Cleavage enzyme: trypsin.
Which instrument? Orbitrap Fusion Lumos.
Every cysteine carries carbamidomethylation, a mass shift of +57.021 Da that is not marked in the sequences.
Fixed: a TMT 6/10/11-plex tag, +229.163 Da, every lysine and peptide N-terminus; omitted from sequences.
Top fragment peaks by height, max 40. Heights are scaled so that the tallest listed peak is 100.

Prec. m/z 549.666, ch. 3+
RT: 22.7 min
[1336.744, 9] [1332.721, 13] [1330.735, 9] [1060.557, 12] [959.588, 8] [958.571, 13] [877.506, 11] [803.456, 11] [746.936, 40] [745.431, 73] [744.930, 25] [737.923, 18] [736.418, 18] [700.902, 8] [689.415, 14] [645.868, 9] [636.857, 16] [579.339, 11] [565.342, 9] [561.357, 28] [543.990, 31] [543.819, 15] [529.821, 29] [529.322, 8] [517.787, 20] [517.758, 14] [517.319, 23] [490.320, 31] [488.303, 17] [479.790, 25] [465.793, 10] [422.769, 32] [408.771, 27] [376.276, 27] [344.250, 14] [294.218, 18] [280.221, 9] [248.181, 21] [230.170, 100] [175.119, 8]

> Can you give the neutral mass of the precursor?
A neutral mass of 1645.976 Da follows from (m/z − 1.00728) × 3.

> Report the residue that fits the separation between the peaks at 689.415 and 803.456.
The spacing of 114.041 matches asparagine (N), whose residue mass is 114.043.

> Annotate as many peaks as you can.
whole tag = 230.17; b1^2+ = 294.22; y1 = 376.28; b3^2+ = 422.77; b4^2+ = 479.79; y2 = 490.32; b5^2+ = 543.82; p-NH3^3+ = 543.99; y3 = 561.36; b6^2+ = 579.34; y4 = 689.42; y5 = 803.46; b4 = 958.57; y7 = 1060.56

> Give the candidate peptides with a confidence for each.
{"KQENQANK": "very strong, 99%"}